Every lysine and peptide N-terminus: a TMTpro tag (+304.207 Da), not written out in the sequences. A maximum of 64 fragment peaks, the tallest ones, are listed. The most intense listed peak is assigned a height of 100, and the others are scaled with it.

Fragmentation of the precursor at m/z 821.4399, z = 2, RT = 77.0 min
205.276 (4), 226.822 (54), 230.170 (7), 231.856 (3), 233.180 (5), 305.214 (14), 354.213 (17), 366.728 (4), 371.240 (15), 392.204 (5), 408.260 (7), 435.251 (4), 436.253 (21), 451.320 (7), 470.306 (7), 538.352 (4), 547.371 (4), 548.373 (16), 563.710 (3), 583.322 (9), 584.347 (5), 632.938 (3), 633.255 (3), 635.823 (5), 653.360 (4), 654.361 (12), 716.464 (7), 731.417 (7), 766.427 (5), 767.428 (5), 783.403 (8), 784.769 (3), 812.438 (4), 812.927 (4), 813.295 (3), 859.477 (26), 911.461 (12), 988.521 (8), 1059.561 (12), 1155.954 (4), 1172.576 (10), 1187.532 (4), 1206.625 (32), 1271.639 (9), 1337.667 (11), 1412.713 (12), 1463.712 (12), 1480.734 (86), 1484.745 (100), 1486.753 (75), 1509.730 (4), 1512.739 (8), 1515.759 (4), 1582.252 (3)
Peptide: MFAEQFNVPVR (prob. 99%)
Calculated monoisotopic mass: 1640.8669 Da | Precursor error: -1.0 ppm | Intensity explained: 33% | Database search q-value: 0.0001 | From protein: AMP nucleosidase (amn, Q6MNL5) | Protein positions: 38-48 | Organism: Bdellovibrio bacteriovorus | Observed mass: 1640.865 Da
Peaks accounted for: [(305.21, "cleaved tag"), (354.21, "y3-NH3"), (371.24, "y3"), (408.26, "a1"), (436.25, "b1"), (470.31, "y4"), (583.32, "b2"), (584.35, "y5"), (654.36, "b3"), (731.42, "y6"), (783.40, "b4"), (812.44, "prec-H2O 2+"), (812.93, "prec-NH3 2+"), (859.48, "y7"), (911.46, "b5"), (988.52, "y8"), (1059.56, "y9"), (1172.58, "b7"), (1206.63, "y10"), (1271.64, "b8")]

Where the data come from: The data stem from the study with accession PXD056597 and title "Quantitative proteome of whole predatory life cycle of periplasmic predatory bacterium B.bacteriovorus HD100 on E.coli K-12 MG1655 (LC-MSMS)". The sample derives from Bdellovibrio bacteriovorus HD100. Sample details: strain: HD100 and K-12 MG1655; material: cell pellet; genotype: wild type; medium: Ca/HEPES buffer. The digestion used trypsin. MS/MS acquired on Orbitrap Fusion Lumos.